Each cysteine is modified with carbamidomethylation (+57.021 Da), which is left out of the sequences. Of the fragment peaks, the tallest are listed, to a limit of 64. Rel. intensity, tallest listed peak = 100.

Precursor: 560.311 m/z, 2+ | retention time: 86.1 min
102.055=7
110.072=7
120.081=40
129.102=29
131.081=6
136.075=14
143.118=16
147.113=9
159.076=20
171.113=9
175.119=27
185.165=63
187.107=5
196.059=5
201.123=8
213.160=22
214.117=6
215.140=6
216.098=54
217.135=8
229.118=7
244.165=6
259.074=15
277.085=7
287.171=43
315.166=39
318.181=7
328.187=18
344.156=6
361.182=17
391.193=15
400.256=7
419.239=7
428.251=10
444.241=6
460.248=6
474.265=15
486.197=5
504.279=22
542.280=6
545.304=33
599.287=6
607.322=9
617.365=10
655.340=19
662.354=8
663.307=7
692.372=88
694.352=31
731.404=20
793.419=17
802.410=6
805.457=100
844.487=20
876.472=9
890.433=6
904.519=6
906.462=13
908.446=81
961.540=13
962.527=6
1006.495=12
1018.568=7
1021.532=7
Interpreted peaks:
y7: 805.457
y6: 692.372
int(VI-CO): 185.165
b3: 216.098
a4: 287.171
imm(F): 120.081
b4: 315.166
y5: 545.304
y1: 175.119
int(VI): 213.160
b2: 159.076
y3: 361.182
int(IG-CO): 143.118
y4: 474.265
y9: 961.540
b5: 428.251
int(IG): 171.113
imm(E): 102.055
y10: 1018.568
a5: 400.256
y8: 904.519
a2: 131.081
int(GGV): 214.117
y3-NH3: 344.156
Rank 1: TGGVIFAIGER
Chance of being right: 0.99
Mods: none; Chemical formula: C50H82N14O15; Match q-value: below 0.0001; Observed mass: 1118.607 Da
Probable co-eluting peptide: EM[+15.9949]LNILSER, charge 2, m/z 560.79; its peaks: b2 277.085, y3 391.193, y4 504.279, y5 617.365, y6 731.404, y7 844.487

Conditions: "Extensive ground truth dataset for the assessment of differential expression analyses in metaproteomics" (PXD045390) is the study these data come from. enzyme=trypsin. The instrument was Orbitrap Exploris 480, and the fragmentation method was HCD.